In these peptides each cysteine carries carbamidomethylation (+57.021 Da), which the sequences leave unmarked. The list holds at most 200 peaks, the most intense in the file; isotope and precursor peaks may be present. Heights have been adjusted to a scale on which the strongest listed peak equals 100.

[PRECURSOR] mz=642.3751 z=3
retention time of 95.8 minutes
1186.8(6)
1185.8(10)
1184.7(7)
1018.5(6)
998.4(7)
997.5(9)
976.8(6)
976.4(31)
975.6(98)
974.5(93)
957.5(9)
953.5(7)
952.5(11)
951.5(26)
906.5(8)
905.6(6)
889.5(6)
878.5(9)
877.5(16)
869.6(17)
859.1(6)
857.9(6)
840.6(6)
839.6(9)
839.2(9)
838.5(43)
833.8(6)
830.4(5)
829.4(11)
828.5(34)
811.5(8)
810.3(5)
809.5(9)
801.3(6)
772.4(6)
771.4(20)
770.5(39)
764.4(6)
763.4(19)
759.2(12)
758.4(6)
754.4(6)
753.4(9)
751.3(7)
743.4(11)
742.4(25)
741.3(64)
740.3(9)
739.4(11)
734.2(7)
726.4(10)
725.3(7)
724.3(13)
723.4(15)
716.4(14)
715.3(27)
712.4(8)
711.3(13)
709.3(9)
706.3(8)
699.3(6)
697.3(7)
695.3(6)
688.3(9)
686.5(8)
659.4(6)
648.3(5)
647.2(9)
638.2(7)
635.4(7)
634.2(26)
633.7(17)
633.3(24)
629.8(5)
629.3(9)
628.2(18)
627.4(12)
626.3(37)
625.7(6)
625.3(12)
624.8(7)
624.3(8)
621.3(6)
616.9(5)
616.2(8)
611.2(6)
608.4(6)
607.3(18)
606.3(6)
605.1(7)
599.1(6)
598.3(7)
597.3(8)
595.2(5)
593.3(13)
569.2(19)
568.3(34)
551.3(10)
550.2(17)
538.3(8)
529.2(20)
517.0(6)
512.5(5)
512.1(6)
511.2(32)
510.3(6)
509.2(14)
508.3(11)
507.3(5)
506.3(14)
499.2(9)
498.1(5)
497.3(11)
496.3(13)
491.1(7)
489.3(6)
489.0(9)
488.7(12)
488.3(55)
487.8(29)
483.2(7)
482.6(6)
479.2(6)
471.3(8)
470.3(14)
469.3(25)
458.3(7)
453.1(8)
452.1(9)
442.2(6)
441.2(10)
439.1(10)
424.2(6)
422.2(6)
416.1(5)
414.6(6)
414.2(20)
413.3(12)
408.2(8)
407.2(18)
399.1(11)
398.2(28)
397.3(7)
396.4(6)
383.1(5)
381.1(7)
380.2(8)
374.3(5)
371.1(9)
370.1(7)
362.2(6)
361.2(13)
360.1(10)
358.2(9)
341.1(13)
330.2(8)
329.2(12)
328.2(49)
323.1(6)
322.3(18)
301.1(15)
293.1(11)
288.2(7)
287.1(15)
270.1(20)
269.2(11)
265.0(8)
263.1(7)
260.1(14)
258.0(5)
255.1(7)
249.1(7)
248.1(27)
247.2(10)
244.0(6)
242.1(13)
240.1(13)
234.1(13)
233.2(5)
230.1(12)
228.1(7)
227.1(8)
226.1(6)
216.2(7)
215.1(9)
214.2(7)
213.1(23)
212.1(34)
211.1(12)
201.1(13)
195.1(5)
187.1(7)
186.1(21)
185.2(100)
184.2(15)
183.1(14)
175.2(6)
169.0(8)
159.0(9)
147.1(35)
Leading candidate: LVDIKGDPIPNEKVFIK
How sure: confident, 99%
Other candidates: none close
Elemental formula: C90H149N21O25
Precursor error: +0.1 ppm
Bond coverage: 13 of 16
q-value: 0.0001
What each peak is: 185.2 a2, 974.5 y8, 741.3 b7, 328.2 b3, 838.5 b8, 626.3 b6, 147.1 y1, 487.8 y8++, 951.5 b9, 742.4 b7 13C, 763.4 y6, 407.2 y3, 877.5 y7, 506.3 y4, 260.1 y2, 242.1 y2-H2O, 413.3 a4, 627.4 b6 13C, 952.5 b9 13C, 441.2 b4, 371.1 b7++, 878.5 y7 13C, 906.5 y16++, 1184.7 y10, 764.4 y6 13C, 507.3 y4 13C

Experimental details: The sample analysed here came from Mus musculus. Digestion protease: trypsin. Fragment tolerance: 0.5 m/z.